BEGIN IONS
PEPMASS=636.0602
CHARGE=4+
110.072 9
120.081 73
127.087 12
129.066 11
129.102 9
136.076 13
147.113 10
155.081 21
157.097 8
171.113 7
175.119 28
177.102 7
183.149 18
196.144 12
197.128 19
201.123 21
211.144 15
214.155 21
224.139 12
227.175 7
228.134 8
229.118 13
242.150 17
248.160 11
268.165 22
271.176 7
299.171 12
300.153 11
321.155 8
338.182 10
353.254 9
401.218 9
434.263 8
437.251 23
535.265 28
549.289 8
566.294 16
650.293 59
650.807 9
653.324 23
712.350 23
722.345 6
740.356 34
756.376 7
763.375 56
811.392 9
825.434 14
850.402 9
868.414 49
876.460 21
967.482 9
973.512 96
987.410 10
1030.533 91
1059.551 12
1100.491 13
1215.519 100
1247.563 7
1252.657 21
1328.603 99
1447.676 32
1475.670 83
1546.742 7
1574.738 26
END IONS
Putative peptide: DIAYHRPSC[Carbamidomethyl]DLFVVGASSEVYR
Probability correct: 0.99
PTMs: carbamidomethylation on C9
Formula: C112H169N31O35S
Precursor error: -0.0 ppm
Cleavages seen: 16 of 21
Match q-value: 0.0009
Source protein: Nucleolar protein 10 isoform X10 (LOC118273387, A0A9R0DMC6)
Position in protein: 139-160
Precursor neutral mass: 2540.212 Da
Interpreted peaks: 1215.52 (b10) | 1328.60 (b11) | 1475.67 (b12) | 120.08 (Imm-F) | 868.41 (y8) | 740.36 (y6) | 1447.68 (a12) | 175.12 (y1) | 1574.74 (b13) | 653.32 (y5) | 437.25 (y3) | 201.12 (a2) | 566.29 (y4) | 1100.49 (b9) | 229.12 (b2) | 136.08 (Imm-Y) | 300.15 (b3) | 129.07 (internal GA) | 338.18 (y2) | 811.39 (y7) | 850.40 (y8-H2O) | 129.10 (internal VG-CO) | 967.48 (y9) | 110.07 (Imm-H) | 228.13 (internal VGA) | 321.16 (y2-NH3) | 157.10 (internal VG) | 756.38 (b6) | 1546.74 (a13) | 722.35 (y6-H2O)

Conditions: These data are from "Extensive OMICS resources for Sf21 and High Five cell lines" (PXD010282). The study's record names Spodoptera frugiperda and Trichoplusia ni. Proteins were subjected to digestion with trypsin. Fragment m/z values are singly charged equivalents where a charge could be assigned, and as recorded otherwise.